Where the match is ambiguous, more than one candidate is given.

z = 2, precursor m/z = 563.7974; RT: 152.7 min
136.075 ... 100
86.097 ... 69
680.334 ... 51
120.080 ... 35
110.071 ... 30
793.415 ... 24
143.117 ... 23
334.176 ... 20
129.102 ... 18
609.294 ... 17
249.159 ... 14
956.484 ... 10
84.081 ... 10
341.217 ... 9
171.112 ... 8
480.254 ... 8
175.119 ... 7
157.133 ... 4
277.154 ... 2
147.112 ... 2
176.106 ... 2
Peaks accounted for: L/I immonium at 86.10, F immonium at 120.08, Y immonium at 136.08, a2 at 143.12, b2 at 171.11, y1 at 175.12, LY-CO internal at 249.16, LY internal at 277.15, b3 at 334.18, y4 at 480.25, y5 at 609.29, y6 at 680.33, y7 at 793.42, y8 at 956.48
Peptide matches:
* GLYLAESFAR, probability 95%
* GIYLAESFAR, probability 5%
Leucine and isoleucine cannot be told apart here.
Modified residues: none | Calculated mass: 1125.5819 Da | Precursor mass error: -1.4 ppm | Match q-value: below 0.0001 | Order not fixed by the main ion series: G1-L2, S7-A9

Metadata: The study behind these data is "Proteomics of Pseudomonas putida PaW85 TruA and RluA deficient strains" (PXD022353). Source species: Pseudomonas putida KT2440. Enzymatic digestion was performed using trypsin. Instrument: LTQ Orbitrap XL.